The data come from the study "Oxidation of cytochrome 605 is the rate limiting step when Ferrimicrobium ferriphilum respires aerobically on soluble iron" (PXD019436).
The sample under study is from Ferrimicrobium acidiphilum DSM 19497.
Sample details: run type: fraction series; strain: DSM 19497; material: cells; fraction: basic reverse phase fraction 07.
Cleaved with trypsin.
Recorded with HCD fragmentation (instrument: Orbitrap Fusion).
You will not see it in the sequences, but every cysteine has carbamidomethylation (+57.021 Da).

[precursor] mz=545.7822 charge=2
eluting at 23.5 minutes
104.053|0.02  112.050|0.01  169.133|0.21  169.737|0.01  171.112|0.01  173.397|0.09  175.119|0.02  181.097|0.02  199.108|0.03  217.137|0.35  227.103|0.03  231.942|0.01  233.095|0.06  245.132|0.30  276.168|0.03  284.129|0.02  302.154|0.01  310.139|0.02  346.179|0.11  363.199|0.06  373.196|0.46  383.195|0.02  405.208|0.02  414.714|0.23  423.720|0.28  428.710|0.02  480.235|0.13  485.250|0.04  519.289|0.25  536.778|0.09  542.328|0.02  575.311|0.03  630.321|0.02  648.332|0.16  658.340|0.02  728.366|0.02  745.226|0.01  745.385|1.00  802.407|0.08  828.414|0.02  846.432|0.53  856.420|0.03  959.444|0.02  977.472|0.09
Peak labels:
m/z 175.119: y1 +R
m/z 276.168: y2 +T
m/z 363.199: y3 +S
m/z 519.289: y5 +GV
m/z 648.332: y6 +Q[+0.9840]
m/z 745.385: y7 +P
m/z 373.196: y7++
m/z 846.432: y8 +T
m/z 423.720: y8++
m/z 977.472: y9 +M
m/z 245.132: b2 +LM
m/z 346.179: b3 +T
m/z 728.366: b7
m/z 630.321: y6-H2O
m/z 828.414: y8-H2O
m/z 414.714: y8-H2O++
m/z 480.235: y9-H2O++
m/z 217.137: a2
m/z 536.778: parent-H2O++
m/z 171.112: int(TP-CO)
m/z 181.097: int(TP-H2O)
m/z 199.108: int(TP)
m/z 227.103: int(PQ[+0.9840])
m/z 233.095: int(MT)
m/z 383.195: int(PQ[+0.9840]GV)
m/z 104.053: imm. M
Plausible peptides: {"LMTPQ[+0.9840]GVSTR": "99%"}
Elemental formula: C45H79N13O16S | Monoisotopic mass: 1089.5488 Da | Error: +0.9 ppm | Intensity explained: 86% | Backbone bonds with an ion: 8 of 9 | Protein's organism: Ferrimicrobium acidiphilum